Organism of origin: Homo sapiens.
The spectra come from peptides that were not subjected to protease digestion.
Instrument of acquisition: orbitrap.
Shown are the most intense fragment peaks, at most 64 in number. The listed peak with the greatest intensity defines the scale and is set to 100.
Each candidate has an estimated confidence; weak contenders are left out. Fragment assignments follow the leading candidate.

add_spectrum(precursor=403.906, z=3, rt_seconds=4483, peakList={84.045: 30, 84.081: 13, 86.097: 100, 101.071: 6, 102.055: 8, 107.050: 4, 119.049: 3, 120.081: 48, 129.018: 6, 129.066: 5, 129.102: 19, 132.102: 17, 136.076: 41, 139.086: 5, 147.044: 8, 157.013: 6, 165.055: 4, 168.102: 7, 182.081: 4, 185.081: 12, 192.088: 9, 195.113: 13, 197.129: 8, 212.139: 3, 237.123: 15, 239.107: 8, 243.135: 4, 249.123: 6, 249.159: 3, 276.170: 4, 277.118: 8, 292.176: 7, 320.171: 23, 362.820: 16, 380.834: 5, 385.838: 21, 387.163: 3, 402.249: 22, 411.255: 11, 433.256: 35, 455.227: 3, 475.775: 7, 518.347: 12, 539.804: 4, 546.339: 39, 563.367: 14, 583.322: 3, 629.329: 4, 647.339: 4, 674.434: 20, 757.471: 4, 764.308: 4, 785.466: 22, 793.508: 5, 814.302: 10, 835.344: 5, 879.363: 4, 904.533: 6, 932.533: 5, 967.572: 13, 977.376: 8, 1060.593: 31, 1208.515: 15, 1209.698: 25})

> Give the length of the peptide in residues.
Number of residues: 9.

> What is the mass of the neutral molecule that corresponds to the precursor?
1208.696 Da. Working: subtract the proton mass 1.00728 from the m/z, then multiply by 3.

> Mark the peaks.
132.102 y1; 320.171 b2; 433.256 b3; 546.339 b4; 674.434 b5; 411.255 b6++; 475.775 b7++; 539.804 b8++; 243.135 y2-NH3; 647.339 y5-NH3; 402.249 b6-H2O++; 932.533 b7-H2O; 1060.593 b8-H2O; 292.176 a2; 518.347 a4; 1209.698 parent; 249.123 int FE-CO; 276.170 int KF; 277.118 int FE; 84.045 E-H2O immonium; 84.081 K-NH3 immonium; 86.097 L/I immonium; 101.071 Q immonium; 102.055 E immonium; 120.081 F immonium; 136.076 Y immonium

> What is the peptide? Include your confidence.
RYLLKFEQI (secure)

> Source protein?
DNA-directed RNA polymerase II subunit RPB2 (POLR2B, P30876), residues 83 to 91.

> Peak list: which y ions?
y1.

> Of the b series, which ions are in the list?
b2, b3, b4, b5, b6, b7 and b8.

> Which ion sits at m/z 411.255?
Ion b6++ is the peak at m/z 411.255: the first 6 residues (RYLLKF), charge 2+.